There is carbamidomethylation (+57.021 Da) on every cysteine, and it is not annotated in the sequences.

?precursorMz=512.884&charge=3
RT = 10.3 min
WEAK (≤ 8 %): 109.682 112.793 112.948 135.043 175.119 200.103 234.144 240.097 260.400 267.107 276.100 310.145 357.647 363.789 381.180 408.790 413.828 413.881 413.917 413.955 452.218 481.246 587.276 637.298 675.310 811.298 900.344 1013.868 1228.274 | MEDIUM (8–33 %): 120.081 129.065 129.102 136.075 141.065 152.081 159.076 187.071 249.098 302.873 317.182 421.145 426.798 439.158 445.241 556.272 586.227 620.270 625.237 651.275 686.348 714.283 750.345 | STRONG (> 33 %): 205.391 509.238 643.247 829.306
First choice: [Acetyl]-HSGDFGADAQGAM[Oxidation]SK
Certainty: more likely than not
Alternatives: n/a
Observed mass: 1535.630 Da
Labelled peaks: imm F = 120.081 | int(GA) = 129.065 | y1-H2O = 129.102 | a1 = 152.081 | int(AD-CO) = 159.076 | int(AD) = 187.071 | int(AQ) = 200.103 | y2 = 234.144 | b2-H2O = 249.098 | b2 = 267.107 | int(GAM[Oxidation]) = 276.100 | y6-H2O²⁺ = 310.145 | y3-CH4SO = 317.182 | b7²⁺ = 357.647 | y3 = 381.180 | b4-H2O = 421.145 | b4 = 439.158 | y5-CH4SO = 445.241 | y4 = 452.218 | y5 = 509.238 | b5 = 586.227 | y6-NH3 = 620.270 | b6-H2O = 625.237 | y6 = 637.298 | b6 = 643.247 | b7 = 714.283 | b8-H2O = 811.298 | b8 = 829.306 | b9 = 900.344

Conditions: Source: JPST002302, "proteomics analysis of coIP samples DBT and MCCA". Species sampled: Mus musculus. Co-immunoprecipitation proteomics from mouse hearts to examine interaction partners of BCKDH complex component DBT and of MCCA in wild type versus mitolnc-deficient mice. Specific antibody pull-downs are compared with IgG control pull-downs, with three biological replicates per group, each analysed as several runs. Sample details: genotype: wild type; treatment: IgG control pull-down. Cleaved with trypsin. Instrument and fragmentation method: Q Exactive, HCD.